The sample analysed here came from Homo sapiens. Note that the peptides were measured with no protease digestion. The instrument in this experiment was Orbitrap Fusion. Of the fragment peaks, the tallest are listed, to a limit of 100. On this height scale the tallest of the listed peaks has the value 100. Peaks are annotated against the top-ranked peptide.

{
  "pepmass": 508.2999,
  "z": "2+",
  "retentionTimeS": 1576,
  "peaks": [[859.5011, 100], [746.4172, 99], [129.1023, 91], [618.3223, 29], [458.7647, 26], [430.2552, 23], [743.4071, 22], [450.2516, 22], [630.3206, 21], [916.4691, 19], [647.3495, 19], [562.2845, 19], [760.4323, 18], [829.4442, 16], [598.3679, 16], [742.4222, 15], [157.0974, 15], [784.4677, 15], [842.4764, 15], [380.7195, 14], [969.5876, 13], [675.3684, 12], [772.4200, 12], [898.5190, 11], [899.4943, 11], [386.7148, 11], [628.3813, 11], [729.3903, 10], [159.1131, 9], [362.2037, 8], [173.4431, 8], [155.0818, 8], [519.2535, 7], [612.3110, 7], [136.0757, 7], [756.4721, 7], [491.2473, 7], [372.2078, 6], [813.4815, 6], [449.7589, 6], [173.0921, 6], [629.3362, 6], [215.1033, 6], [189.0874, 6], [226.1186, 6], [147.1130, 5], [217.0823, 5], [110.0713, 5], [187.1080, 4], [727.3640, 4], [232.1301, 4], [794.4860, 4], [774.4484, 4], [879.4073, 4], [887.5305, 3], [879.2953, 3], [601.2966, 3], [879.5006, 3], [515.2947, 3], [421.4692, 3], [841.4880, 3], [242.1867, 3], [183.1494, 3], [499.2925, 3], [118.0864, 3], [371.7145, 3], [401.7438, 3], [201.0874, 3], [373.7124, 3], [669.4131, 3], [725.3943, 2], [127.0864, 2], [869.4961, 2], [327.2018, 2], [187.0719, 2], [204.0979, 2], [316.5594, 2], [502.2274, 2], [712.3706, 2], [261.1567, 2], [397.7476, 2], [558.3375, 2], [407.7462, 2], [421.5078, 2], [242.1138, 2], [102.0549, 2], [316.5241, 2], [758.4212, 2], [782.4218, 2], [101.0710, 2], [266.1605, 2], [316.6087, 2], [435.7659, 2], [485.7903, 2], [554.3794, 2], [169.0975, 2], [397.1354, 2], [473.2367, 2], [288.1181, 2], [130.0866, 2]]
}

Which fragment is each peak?
y(1) +V: 118.0864
y(2) +N: 232.1301
y(5) +RTE: 618.3223
y(6) +K: 746.4172
y(6)^2: 373.7124
y(7) +I: 859.5011
y(7)^2: 430.2552
b(2) +GV: 157.0974
b(5) +IKR: 554.3794
b(7) +TE: 784.4677
b(8) +N: 898.5190
b(8)^2: 449.7589
y(2)-17: 215.1033
y(5)-17: 601.2966
y(6)-17: 729.3903
y(7)-18: 841.4880
y(7)-17: 842.4764
a(2): 129.1023
a(3): 242.1867
a(7): 756.4721
precursor-18^2: 499.2925
internal-KRTE: 515.2947
imm. E: 102.0549

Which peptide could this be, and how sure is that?
- GVIKRTENV | confident, 99%
Probable co-eluting peptide: VSGPLAETNK, 2+, precursor 508.28. Ions: y(1) 147.1130, b(2) 187.1080, y(2) 261.1567, y(3) 362.2037, y(4) 491.2473, y(5) 562.2845, y(6) 675.3684, y(7) 772.4200, y(8) 829.4442